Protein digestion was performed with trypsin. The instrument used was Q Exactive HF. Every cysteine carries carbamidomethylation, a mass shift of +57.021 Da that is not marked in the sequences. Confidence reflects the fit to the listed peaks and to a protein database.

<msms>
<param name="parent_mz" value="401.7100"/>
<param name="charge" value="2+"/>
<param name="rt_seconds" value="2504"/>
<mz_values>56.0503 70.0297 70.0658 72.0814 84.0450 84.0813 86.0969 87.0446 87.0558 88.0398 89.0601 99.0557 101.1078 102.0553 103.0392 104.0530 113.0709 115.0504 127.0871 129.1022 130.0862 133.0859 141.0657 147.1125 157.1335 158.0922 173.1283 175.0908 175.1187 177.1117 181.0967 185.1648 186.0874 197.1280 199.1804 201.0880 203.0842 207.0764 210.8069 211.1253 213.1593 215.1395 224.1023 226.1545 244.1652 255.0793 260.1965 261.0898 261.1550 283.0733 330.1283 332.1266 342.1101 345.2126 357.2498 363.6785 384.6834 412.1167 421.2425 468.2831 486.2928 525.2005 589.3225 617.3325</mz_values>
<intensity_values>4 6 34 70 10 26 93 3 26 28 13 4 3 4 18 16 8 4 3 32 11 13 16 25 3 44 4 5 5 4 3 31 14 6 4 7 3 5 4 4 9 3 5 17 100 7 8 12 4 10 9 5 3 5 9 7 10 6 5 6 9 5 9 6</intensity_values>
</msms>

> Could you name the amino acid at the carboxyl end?
K = lysine.

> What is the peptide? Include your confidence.
NAMEIPK
Reliability: 0.98

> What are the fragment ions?
147.1125 -> y1+ | 244.1652 -> y2+ | 357.2498 -> y3+ | 486.2928 -> y4+ | 617.3325 -> y5+ | 186.0874 -> b2+ | 129.1022 -> y1-H2O+ | 130.0862 -> y1-NH3+ | 226.1545 -> y2-H2O+ | 468.2831 -> y4-H2O+ | 87.0558 -> a1+ | 158.0922 -> a2+ | 175.0908 -> int. AM-CO | 203.0842 -> int. AM | 261.0898 -> int. ME | 332.1266 -> int. AME | 70.0658 -> immonium P | 84.0450 -> immonium E-H2O | 84.0813 -> immonium K-NH3 | 86.0969 -> immonium L/I | 101.1078 -> immonium K | 102.0553 -> immonium E | 104.0530 -> immonium M

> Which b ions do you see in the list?
b2.

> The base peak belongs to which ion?
m/z 244.1652 corresponds to y2+, i.e. the last 2 residues (PK), charge 1+.

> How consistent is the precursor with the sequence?
The calculated value is m/z 401.7100, and the resulting error is 0.0 ppm.

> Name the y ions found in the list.
y1, y2, y3, y4 and y5.